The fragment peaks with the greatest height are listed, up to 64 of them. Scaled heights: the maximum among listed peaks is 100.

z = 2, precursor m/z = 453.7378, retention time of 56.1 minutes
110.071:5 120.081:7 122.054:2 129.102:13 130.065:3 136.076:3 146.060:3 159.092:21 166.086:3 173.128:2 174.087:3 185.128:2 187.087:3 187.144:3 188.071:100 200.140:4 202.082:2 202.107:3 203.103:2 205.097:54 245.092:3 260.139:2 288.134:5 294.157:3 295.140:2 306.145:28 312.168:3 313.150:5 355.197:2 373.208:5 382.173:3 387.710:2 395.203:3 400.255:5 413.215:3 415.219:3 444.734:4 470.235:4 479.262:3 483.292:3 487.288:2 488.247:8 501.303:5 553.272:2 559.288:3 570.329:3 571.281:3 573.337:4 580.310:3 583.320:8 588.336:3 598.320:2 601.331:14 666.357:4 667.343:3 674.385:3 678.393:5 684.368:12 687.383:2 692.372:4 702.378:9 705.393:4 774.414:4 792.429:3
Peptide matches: {"NSKSALTW": "99%"}
Monoisotopic mass: 905.4607 Da
Precursor error: +0.4 ppm
Explained intensity: 50%
Bond coverage: 5 of 7
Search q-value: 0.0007
Protein's organism: Homo sapiens
Order taken from the database: K3-A5
What each peak is:
mz,ion
205.097,y1
306.145,y2
705.393,y6
792.429,y7
202.082,b2
488.247,b5
601.331,b6
702.378,b7
187.087,y1-H2O
288.134,y2-H2O
559.288,y5-H2O
687.383,y6-H2O
774.414,y7-H2O
387.710,y7-H2O^2+
312.168,b3-H2O
313.150,b3-NH3
470.235,b5-H2O
583.320,b6-H2O
684.368,b7-H2O
174.087,a2
573.337,a6
674.385,a7
444.734,prec-H2O^2+
185.128,internal AL
373.208,internal SALT
400.255,internal KSAL
159.092,immonium W

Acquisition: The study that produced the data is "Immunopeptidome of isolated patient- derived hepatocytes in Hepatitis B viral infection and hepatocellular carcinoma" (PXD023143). The biological material was derived from Homo sapiens. Sample conditions: extract: HLA-I bound peptides (immunoprecipitation). Enzyme: none (no digestion step). The mass spectrometer used was Orbitrap Fusion Lumos, with HCD as the fragmentation method.